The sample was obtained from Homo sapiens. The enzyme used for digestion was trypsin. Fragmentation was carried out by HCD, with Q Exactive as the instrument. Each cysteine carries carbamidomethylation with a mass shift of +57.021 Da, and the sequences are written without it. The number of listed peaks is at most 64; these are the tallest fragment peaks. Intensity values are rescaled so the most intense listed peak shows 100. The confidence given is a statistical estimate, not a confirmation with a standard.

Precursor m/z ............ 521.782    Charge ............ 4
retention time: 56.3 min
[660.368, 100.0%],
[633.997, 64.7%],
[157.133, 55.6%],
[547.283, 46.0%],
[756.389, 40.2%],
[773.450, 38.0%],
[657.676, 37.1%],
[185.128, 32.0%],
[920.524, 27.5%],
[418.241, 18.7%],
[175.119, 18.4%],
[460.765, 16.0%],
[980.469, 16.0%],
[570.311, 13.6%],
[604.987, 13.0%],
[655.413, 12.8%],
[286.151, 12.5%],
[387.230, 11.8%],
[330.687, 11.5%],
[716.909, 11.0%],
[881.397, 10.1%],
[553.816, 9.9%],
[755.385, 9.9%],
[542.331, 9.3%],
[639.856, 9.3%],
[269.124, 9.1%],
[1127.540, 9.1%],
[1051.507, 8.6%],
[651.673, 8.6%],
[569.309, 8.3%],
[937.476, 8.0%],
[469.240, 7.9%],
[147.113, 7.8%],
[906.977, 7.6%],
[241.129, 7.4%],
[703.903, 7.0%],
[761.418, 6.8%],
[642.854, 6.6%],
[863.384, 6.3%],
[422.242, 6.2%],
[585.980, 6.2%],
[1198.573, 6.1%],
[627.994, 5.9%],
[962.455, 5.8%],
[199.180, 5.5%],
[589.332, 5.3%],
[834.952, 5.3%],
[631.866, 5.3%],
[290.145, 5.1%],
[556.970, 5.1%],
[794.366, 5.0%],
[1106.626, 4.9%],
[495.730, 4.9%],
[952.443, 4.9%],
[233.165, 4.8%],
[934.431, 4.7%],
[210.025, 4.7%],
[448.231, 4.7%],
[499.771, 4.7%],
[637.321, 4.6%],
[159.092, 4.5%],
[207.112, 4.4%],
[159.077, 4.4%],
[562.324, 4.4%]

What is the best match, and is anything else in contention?
LASGSFDKTASVFLLEKDR (0.99)

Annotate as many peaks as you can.
157.133 = a2, 159.077 = internal-AS, 175.119 = y1, 185.128 = b2, 290.145 = y2, 330.687 = y5²⁺, 387.230 = y6²⁺, 418.241 = y3, 460.765 = y7²⁺, 547.283 = y4, 553.816 = y9²⁺, 556.970 = y14³⁺, 585.980 = y15³⁺, 589.332 = y10²⁺, 604.987 = y16³⁺, 633.997 = y17³⁺, 639.856 = y11²⁺, 657.676 = y18³⁺, 660.368 = y5, 703.903 = y12²⁺, 761.418 = y13²⁺, 773.450 = y6, 834.952 = y14²⁺, 906.977 = y16²⁺, 920.524 = y7, 1106.626 = y9

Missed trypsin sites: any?
2 missed: after K8 and K17.

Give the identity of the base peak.
The signal at m/z 660.368 corresponds to y5, namely the last 5 residues (LEKDR), charge 1+.

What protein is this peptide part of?
THO complex subunit 3 (THOC3, Q96J01), residues 70 to 88.